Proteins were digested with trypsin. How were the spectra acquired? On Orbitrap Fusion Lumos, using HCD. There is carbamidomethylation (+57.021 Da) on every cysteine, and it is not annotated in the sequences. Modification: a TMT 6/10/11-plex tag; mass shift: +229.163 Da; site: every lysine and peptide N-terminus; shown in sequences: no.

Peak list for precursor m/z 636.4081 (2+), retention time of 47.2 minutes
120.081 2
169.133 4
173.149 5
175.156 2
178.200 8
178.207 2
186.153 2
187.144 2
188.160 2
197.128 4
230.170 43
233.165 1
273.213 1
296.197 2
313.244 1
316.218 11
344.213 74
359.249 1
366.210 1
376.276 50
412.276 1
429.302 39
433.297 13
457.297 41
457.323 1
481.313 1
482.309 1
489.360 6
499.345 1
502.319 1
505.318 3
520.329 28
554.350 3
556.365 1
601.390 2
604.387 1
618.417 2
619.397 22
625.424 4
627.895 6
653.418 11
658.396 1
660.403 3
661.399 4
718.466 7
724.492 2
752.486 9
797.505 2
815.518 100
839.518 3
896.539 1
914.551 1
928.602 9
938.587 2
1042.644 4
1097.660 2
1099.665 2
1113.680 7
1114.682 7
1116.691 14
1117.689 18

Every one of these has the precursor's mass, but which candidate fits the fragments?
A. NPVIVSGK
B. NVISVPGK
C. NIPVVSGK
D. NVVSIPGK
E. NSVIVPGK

NIPVVSGK, option C.

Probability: 99%
Assignments: [(169.133, "int PV-CO"), (197.128, "int PV"), (230.170, "intact tag"), (296.197, "int PVV"), (316.218, "a1"), (344.213, "b1"), (359.249, "y1-NH3"), (376.276, "y1"), (429.302, "a2"), (433.297, "y2"), (457.297, "b2"), (502.319, "y3-H2O"), (520.329, "y3"), (554.350, "b3"), (601.390, "y4-H2O"), (619.397, "y4"), (625.424, "a4"), (627.895, "prec-NH3++"), (653.418, "b4"), (718.466, "y5"), (724.492, "a5"), (752.486, "b5"), (797.505, "y6-H2O"), (815.518, "y6"), (839.518, "b6"), (896.539, "b7"), (928.602, "y7")]